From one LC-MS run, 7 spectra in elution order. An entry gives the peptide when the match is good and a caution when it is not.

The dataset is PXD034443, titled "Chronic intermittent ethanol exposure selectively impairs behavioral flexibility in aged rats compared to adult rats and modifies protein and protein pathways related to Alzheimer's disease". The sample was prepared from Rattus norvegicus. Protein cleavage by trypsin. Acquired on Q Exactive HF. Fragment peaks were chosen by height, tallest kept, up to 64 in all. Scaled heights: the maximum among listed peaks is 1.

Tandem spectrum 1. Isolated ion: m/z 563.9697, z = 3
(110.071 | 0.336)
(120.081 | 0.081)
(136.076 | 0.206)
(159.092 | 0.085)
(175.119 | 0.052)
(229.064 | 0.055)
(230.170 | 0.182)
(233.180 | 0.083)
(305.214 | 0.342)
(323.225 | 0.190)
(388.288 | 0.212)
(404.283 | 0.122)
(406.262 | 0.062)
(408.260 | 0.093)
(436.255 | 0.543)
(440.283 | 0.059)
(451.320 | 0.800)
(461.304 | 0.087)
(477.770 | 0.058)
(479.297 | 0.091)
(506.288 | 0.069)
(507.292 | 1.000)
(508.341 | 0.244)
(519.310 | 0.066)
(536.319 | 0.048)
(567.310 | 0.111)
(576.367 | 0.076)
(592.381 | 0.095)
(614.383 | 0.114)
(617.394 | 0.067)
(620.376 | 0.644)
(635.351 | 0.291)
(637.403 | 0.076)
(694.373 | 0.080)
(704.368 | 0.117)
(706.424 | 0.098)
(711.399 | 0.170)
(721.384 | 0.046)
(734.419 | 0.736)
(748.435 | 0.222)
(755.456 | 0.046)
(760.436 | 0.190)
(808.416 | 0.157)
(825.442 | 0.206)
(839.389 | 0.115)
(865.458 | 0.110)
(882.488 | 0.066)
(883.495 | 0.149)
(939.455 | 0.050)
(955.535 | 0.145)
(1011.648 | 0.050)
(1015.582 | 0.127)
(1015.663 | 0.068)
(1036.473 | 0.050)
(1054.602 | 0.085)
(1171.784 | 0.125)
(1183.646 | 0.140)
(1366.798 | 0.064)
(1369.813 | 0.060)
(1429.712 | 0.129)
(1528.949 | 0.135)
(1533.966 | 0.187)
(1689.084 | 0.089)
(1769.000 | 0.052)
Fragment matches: 451.320 = y1 +K(tmtpro) | 614.383 = y2 +Y | 711.399 = y3 +N(-nh3) | 825.442 = y4 +N | 436.255 = b1 +(tmtpro)-M | 507.292 = b2 +A | 620.376 = b3 +L | 734.419 = b4 +N | 865.458 = b5 +M | 694.373 = y3-NH3 | 808.416 = y4-NH3 | 939.455 = y5-NH3 | 408.260 = a1 | 479.297 = a2 | 592.381 = a3 | 706.424 = a4 | 136.076 = immonium Y | 305.214 = cleaved tag
Top candidate: (tmtpro)-MALNMNN(-nh3)YK(tmtpro) 0.75

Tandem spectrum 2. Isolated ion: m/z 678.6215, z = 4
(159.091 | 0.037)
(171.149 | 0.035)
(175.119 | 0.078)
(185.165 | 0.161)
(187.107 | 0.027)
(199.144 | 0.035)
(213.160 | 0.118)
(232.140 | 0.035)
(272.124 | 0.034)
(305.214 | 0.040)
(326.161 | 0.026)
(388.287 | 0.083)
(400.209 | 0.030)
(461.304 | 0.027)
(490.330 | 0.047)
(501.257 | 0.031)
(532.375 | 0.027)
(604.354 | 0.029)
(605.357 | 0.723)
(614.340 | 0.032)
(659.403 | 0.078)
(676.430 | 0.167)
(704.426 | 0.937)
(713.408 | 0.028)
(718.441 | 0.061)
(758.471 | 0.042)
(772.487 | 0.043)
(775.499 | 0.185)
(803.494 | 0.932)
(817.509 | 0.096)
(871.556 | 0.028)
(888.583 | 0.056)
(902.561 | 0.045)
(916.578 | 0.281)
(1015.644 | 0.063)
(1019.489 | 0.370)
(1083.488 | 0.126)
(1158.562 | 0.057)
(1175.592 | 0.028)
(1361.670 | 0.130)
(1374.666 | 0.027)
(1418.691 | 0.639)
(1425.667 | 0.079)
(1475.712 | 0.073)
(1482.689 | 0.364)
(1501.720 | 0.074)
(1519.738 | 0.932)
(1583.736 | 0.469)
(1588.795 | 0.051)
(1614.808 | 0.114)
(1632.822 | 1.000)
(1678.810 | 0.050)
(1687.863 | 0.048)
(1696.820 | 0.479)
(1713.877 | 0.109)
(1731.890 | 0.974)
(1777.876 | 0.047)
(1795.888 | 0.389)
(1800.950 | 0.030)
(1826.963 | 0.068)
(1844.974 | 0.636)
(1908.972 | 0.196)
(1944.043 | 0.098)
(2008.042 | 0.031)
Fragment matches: 175.119 = y1 +R | 1083.488 = y10 | 1425.667 = y12 +WR | 1482.689 = y13 +G | 1583.736 = y14 +T | 1696.820 = y15 +L | 1795.888 = y16 +V | 1908.972 = y17 +I | 2008.042 = y18 +V | 490.330 = b2 +(tmtpro)-KG | 605.357 = b3 +D | 704.426 = b4 +V | 803.494 = b5 +V | 916.578 = b6 +I | 1015.644 = b7 +V | 1019.489 = y10-CH4SO | 1175.592 = y11-CH4SO | 1361.670 = y12-CH4SO | 1418.691 = y13-CH4SO | 1519.738 = y14-CH4SO | 1632.822 = y15-CH4SO | 1678.810 = y15-H2O | 1731.890 = y16-CH4SO | 1777.876 = y16-H2O | 1844.974 = y17-CH4SO | 1944.043 = y18-CH4SO | 676.430 = a4 | 775.499 = a5 | 888.583 = a6 | 171.149 = int. VV-CO | 185.165 = int. VI-CO | 199.144 = int. VV | 213.160 = int. VI | 272.124 = int. GDV | 400.209 = int. GWR | 501.257 = int. TGWR | 159.091 = immonium W | 305.214 = cleaved tag
Top candidate: (tmtpro)-KGDVVIVLTGWRPGSGFTNTM(ox)R 0.95

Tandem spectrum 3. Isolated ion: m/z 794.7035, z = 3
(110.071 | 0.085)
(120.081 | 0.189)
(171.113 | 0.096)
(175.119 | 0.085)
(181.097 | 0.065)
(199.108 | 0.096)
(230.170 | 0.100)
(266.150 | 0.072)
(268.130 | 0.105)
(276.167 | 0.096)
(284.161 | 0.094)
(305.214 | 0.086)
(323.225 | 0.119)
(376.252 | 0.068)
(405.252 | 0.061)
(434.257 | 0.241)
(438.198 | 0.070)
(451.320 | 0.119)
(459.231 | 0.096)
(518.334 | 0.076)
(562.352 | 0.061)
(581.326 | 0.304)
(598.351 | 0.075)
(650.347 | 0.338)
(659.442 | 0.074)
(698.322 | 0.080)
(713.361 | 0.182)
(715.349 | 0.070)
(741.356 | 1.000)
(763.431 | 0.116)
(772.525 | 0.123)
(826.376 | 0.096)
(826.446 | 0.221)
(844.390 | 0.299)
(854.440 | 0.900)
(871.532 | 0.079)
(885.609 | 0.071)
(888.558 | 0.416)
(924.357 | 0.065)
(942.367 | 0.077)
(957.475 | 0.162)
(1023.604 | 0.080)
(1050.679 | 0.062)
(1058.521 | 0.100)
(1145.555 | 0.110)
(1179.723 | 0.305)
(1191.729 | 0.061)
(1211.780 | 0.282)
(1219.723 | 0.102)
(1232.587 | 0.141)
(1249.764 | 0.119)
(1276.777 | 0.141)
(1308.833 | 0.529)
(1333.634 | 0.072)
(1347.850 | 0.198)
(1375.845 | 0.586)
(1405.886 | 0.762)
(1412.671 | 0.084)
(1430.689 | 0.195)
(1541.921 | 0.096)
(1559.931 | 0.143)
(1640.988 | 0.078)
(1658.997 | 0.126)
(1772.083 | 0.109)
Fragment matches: 175.119 = y1 +R | 276.167 = y2 +T | 942.367 = y7 | 434.257 = b1 +(tmtpro)-E | 581.326 = b2 +F | 741.356 = b3 +C(cam) | 854.440 = b4 +I | 459.231 = y4-H3PO4 | 715.349 = y6-H3PO4 | 844.390 = y7-H3PO4 | 924.357 = y7-H2O | 957.475 = y8-H3PO4 | 1058.521 = y9-H3PO4 | 1145.555 = y10-H3PO4 | 1232.587 = y11-H3PO4 | 1333.634 = y12-H3PO4 | 1430.689 = y13-H3PO4 | 713.361 = a3 | 826.446 = a4 | 120.081 = immonium F | 305.214 = cleaved tag
Top candidate: (tmtpro)-EFC(cam)IPTSSTIEQQNS(ph)TR 0.95

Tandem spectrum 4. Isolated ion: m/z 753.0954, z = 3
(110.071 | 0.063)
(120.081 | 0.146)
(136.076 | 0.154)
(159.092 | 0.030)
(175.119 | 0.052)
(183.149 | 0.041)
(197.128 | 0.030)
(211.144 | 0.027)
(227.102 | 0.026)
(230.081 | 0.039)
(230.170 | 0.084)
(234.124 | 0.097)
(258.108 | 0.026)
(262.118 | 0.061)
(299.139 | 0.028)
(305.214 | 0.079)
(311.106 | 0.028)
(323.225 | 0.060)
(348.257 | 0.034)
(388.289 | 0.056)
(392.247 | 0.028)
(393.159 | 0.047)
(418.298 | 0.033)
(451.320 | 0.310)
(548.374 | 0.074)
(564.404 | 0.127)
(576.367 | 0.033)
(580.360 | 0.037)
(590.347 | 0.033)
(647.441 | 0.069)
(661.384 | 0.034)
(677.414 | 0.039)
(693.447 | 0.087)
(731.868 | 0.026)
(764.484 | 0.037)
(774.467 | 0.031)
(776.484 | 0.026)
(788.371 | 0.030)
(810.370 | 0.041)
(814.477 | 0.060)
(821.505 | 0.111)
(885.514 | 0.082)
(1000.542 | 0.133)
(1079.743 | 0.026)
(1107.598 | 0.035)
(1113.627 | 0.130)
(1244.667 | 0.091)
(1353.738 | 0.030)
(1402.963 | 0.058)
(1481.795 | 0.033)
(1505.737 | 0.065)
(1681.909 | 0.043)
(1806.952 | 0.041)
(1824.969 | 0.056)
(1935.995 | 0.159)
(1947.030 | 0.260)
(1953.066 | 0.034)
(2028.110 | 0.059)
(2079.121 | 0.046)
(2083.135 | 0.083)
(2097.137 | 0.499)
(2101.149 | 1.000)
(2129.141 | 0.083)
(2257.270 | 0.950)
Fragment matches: none made
Top candidate: no peptide assigned

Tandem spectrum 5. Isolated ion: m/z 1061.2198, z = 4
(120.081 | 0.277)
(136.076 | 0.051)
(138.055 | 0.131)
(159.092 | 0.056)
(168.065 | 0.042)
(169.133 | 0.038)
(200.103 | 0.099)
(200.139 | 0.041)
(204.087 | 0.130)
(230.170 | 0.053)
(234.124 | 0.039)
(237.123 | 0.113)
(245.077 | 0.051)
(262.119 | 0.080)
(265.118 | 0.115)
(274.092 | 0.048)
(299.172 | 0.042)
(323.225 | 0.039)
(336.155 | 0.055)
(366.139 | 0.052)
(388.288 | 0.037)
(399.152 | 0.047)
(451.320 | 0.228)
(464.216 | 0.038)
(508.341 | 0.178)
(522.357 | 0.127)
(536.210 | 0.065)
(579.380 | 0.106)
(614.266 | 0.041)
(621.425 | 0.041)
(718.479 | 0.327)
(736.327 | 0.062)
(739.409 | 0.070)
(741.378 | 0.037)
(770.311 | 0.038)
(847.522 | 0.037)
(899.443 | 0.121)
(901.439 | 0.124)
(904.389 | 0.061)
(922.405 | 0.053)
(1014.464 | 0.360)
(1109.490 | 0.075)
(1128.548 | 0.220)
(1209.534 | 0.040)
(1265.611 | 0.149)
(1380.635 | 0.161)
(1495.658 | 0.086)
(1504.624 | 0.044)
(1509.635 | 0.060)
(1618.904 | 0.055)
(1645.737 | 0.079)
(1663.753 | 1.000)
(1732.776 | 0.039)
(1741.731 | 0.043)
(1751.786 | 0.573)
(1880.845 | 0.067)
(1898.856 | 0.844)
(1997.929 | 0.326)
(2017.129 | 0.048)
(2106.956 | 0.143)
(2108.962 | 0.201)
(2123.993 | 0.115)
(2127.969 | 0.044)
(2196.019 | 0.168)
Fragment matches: 451.320 = y1 +K(tmtpro) | 508.341 = y2 +G | 579.380 = y3 +A | 739.409 = y4 +C(cam) | 899.443 = y5 +C(cam) | 1014.464 = y6 +D | 2123.993 = y16 | 265.118 = b2 +TY | 336.155 = b3 +A | 464.216 = b4 +Q | 736.327 = b7 +SQG | 922.405 = b8 +W | 1209.534 = b10 +WT | 1645.737 = y12-NH3 | 2106.956 = y16-NH3 | 904.389 = b8-H2O | 237.123 = a2 | 299.172 = int. AQV | 399.152 = int. PADD | 536.210 = int. PADDH | 120.081 = immonium F | 136.076 = immonium Y | 159.092 = immonium W
Top candidate: TYAQSQGWWTGEDEFNFAQVFSPADDHLDC(cam)C(cam)AGK(tmtpro) 0.90

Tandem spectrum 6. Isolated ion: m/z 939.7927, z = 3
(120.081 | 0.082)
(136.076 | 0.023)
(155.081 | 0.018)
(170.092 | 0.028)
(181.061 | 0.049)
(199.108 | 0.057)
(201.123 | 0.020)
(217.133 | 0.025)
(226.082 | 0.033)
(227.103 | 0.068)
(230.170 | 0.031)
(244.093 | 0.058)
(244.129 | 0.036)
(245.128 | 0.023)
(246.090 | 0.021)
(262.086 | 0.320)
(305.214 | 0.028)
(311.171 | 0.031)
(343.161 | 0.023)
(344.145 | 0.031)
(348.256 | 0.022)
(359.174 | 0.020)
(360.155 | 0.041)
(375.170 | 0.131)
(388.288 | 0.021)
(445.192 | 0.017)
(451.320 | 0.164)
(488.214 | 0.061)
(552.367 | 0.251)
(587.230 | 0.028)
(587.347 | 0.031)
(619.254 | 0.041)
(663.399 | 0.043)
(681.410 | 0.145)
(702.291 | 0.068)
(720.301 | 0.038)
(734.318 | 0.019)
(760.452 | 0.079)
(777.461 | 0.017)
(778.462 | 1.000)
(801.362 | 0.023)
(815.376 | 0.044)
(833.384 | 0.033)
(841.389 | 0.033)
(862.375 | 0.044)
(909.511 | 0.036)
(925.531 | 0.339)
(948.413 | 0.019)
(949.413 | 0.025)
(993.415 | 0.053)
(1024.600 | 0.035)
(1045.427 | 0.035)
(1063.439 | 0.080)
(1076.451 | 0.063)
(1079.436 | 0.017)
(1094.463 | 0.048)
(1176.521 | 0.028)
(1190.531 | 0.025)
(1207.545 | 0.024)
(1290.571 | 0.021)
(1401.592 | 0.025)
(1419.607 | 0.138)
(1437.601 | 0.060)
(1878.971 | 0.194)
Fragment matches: 451.320 = y1 +K(tmtpro) | 552.367 = y2 +T | 681.410 = y3 +E | 778.462 = y4 +P | 925.531 = y5 +F | 1024.600 = y6 +V | 262.086 = b2 +NM(ox) | 375.170 = b3 +I | 734.318 = b6 +PFD | 862.375 = b7 +Q | 993.415 = b8 +M | 1094.463 = b9 +T | 1207.545 = b10 +I | 1437.601 = b12 +DD | 663.399 = y3-H2O | 760.452 = y4-H2O | 311.171 = b3-CH4SO | 1076.451 = b9-H2O | 1190.531 = b10-NH3 | 199.108 = int. PE-CO | 217.133 = int. PF-CO | 227.103 = int. PE | 244.093 = int. DQ | 245.128 = int. PF | 343.161 = int. DLN | 344.145 = int. IDD | 360.155 = int. PFD | 445.192 = int. TIDD | 488.214 = int. PFDQ | 619.254 = int. PFDQM | 720.301 = int. PFDQMT | 120.081 = immonium F | 305.214 = cleaved tag
Top candidate: NM(ox)IPFDQMTIDDLNEVFPETK(tmtpro) 0.95

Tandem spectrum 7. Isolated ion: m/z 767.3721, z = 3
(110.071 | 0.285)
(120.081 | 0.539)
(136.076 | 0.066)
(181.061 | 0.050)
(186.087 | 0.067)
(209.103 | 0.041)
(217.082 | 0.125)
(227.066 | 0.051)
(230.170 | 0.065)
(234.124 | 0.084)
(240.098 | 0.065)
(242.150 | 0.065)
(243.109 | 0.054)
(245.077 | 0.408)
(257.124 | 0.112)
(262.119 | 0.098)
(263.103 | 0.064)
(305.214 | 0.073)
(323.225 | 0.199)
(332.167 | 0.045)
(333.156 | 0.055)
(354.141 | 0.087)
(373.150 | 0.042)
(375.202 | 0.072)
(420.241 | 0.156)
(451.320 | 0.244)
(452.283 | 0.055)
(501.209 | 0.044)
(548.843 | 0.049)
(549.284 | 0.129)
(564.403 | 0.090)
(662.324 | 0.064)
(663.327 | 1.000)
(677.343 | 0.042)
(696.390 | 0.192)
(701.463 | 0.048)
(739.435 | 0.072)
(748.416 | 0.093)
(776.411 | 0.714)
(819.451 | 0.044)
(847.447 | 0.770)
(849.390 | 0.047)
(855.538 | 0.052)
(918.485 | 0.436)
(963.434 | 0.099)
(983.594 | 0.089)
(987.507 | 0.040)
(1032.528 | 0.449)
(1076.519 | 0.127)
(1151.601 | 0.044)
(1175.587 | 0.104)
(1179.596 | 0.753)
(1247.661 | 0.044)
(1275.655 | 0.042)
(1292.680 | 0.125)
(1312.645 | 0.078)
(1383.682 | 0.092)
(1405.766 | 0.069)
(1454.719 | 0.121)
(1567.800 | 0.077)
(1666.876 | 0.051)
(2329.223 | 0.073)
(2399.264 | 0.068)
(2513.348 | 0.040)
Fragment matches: 420.241 = b1 +(tmtpro)-N(deam) | 549.284 = b2 +E | 663.327 = b3 +N | 776.411 = b4 +L | 847.447 = b5 +A | 918.485 = b6 +A | 1032.528 = b7 +N | 1179.596 = b8 +F | 1292.680 = b9 +L | 1405.766 = b10 +L | 245.077 = y2-H2O | 1275.655 = b9-NH3 | 748.416 = a4 | 819.451 = a5 | 1151.601 = a8 | 186.087 = int. AN | 234.124 = int. NF-CO | 242.150 = int. LQ | 243.109 = int. QN | 257.124 = int. QQ | 262.119 = int. NF | 263.103 = int. FD | 333.156 = int. ANF | 375.202 = int. NFL | 120.081 = immonium F | 305.214 = cleaved tag
Top candidate: (tmtpro)-N(deam)ENLAANFLLQQNFDED 0.99